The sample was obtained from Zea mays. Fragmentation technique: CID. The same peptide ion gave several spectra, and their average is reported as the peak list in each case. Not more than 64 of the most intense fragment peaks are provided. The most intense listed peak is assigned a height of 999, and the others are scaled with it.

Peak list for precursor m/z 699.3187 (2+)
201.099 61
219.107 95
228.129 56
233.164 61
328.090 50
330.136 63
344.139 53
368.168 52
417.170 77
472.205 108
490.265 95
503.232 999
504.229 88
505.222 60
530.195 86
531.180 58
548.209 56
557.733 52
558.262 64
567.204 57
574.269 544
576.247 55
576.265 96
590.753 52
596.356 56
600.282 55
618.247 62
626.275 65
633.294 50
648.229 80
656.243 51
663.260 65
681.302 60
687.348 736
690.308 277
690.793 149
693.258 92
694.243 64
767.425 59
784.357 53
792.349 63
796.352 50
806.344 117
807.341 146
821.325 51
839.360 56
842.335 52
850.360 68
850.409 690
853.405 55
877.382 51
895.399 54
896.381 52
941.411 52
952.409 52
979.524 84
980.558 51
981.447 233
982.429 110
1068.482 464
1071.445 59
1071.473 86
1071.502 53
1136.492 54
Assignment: GSGQSMYLAPAC(+57.02)R (secure)
Elemental formula: C57H92N18O19S2 | Monoisotopic mass: 1396.6228 Da | Explained intensity: 65% | Order taken from the database: G1-Q4, P10-R13
Interpreted peaks:
- 503.232: y_4
- 687.348: y_6
- 850.409: y_7
- 574.269: y_5
- 1068.482: y_9
- 690.308: prec-H2O^2
- 981.447: y_8
- 690.793: prec-NH3^2
- 807.341: b_8-NH3
- 806.344: b_8-H2O
- 693.258: b_7-H2O
- 504.229: y_4 isotope
- 530.195: b_6-H2O
- 417.170: b_5
- 694.243: b_7-NH3
- 330.136: b_4
- 531.180: b_6-NH3
- 548.209: b_6
- 895.399: b_9
- 877.382: b_9-H2O